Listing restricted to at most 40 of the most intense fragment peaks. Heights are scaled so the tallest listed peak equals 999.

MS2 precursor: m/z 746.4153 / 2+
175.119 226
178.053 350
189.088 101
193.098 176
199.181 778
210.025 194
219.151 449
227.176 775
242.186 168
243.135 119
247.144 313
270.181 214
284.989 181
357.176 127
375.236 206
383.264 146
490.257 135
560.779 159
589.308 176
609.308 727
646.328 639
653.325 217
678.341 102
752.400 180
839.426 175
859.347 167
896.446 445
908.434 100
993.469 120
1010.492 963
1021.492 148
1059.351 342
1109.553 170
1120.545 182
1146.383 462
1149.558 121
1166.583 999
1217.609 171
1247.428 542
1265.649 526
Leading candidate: ILVGVNGSVYDVTR (secure)
PTMs: none
Molecular formula: C66H110N18O21
Monoisotopic mass: 1490.8093 Da
Explained intensity: 50%
Backbone bonds with an ion: 10 of 13
Order not fixed by the main ion series: Y10-D11, V12-T13
Marked peaks:
175.119,y1
199.181,a2
227.176,b2
270.181,int(LVG)
375.236,y3
383.264,b4
653.325,y5
752.400,y6
839.426,y7
896.446,y8
993.469,y9-NH3
1010.492,y9
1109.553,y10
1149.558,y11-NH3
1166.583,y11
1265.649,y12

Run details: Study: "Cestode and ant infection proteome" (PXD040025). Derived from Temnothorax nylanderi. Proteolytic enzyme: trypsin. The fragmentation method was HCD, and the measurements were made on Q Exactive HF.